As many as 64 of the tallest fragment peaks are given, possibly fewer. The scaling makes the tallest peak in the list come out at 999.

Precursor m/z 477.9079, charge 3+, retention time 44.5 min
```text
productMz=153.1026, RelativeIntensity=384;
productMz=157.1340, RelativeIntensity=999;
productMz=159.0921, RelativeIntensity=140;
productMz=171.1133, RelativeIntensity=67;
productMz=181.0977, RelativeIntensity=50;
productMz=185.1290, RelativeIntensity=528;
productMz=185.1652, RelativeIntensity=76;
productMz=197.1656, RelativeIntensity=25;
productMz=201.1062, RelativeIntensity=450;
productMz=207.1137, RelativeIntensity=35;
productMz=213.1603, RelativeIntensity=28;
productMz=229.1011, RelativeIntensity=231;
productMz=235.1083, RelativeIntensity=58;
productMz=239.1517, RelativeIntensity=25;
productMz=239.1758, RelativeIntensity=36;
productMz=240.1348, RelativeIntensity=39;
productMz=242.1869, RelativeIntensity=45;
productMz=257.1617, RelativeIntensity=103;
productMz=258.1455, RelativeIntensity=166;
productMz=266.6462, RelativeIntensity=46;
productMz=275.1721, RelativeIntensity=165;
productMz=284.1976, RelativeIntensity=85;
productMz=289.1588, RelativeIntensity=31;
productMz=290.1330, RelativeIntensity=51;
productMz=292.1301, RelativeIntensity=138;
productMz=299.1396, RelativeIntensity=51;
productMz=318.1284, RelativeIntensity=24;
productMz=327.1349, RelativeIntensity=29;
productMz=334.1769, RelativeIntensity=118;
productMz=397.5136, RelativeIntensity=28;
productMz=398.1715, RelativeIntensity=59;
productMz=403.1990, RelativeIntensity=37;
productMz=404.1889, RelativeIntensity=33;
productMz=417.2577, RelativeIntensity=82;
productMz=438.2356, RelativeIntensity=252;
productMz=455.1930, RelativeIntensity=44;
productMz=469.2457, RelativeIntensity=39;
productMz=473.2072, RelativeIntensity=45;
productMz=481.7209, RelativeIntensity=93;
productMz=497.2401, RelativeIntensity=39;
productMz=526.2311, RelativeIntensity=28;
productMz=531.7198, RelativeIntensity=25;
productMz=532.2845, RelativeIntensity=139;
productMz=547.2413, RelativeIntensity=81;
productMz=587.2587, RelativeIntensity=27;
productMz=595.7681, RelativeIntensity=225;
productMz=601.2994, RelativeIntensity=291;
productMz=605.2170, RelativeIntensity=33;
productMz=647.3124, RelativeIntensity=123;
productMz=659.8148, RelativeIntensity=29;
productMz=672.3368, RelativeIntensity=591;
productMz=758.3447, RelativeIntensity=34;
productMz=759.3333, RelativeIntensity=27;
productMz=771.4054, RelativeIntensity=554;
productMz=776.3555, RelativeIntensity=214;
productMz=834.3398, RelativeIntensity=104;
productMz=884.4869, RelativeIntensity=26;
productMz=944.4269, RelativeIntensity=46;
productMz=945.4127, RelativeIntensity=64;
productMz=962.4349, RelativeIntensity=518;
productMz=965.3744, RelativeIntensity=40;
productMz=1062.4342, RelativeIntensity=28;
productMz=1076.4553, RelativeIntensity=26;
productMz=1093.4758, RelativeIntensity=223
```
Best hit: IKPMWEDDRNK (99%)
Mods: none
Formula: C62H98N18O19S
Calculated mass: 1430.6976 Da
Bond coverage: 8 of 10
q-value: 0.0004
From protein: Eukaryotic translation initiation factor 4E family member 1c isoform X1 (eif4e1c, A0AC58H109)
Observed mass: 1430.702 Da
Peptide ends: one end was not made by the enzyme
Order taken from the database: R9-K11
Fragment annotation:
y_3: 417.2577
y_4: 532.2845
y_4^2: 266.6462
y_5: 647.3124
y_6: 776.3555
y_7: 962.4349
y_7^2: 481.7209
y_8: 1093.4758
y_8^2: 547.2413
y_9^2: 595.7681
y_9^3: 397.5136
y_10^2: 659.8148
b_2: 242.1869
y_6-H2O: 758.3447
y_6-NH3: 759.3333
y_7-H2O: 944.4269
y_7-NH3: 945.4127
y_7-NH3^2: 473.2072
y_8-NH3: 1076.4553
y_9-NH3^2: 587.2587
imm(W): 159.0921

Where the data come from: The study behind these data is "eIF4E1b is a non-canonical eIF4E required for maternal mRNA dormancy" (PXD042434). The sample under study is from Danio rerio. The protease here was trypsin. Fragmented by HCD.